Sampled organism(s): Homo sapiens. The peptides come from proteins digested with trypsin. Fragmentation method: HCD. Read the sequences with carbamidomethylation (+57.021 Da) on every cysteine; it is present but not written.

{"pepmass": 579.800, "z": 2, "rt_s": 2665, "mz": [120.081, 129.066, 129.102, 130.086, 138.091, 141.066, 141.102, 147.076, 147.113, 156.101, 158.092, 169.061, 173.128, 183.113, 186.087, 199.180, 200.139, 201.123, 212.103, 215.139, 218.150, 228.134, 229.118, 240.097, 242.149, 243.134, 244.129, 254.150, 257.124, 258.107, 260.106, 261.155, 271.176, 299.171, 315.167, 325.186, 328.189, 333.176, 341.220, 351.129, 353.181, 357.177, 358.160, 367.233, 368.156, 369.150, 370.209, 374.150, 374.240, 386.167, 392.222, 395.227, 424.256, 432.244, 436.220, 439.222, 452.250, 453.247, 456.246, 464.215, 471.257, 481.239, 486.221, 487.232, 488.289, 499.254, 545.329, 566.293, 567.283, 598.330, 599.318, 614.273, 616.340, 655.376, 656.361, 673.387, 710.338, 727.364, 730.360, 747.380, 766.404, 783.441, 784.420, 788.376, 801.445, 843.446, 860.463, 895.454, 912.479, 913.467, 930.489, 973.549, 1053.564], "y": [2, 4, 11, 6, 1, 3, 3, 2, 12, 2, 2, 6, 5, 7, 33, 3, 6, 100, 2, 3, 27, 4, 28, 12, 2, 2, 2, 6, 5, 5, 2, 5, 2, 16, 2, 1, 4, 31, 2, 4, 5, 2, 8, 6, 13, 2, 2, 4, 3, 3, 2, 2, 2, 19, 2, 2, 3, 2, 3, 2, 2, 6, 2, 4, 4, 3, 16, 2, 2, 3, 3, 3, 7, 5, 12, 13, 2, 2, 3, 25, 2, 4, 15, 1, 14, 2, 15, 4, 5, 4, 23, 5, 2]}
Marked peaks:
a2	201.12
y3	333.18
b2	229.12
y2	218.15
y8	930.49
y4	432.24
y5	545.33
y7-NH3	784.42
y7	801.45
y6	673.39
y1	147.11
y6-NH3	656.36
y1-H2O	129.10
b3	358.16
y2-H2O	200.14
y1-NH3	130.09
y8-H2O	912.48
int. Q(deam)Q	258.11
int. QQ	257.12
y6-H2O	655.38
y8-NH3	913.47
y7-H2O	783.44
y6-H2O++	328.19
int. Q(deam)QQ	386.17
b5	614.27
int. QLVD	456.25
int. LQ(deam)QQ	499.25
int. LQ(deam)-CO	215.14
int. QLV	341.22
b6	727.36
y7-H2O++	392.22
y3-H2O	315.17
int. QL	242.15
int. QQL	370.21
int. LQ(deam)	243.13
b4	486.22
b6-NH3	710.34
Peptide call: DLQ(deam)QQLVDAK
Confidence: 0.90
Other possibilities: none
Chemical formula: C49H83N13O19
Theoretical neutral mass: 1157.5928 Da
Explained intensity: 60%
Backbone bonds with an ion: 8 of 9
Protein match: Alpha-taxilin (TXLNA, P40222)
Location: 331-340
Organism: Homo sapiens
Order not shown by the fragments: D1-L2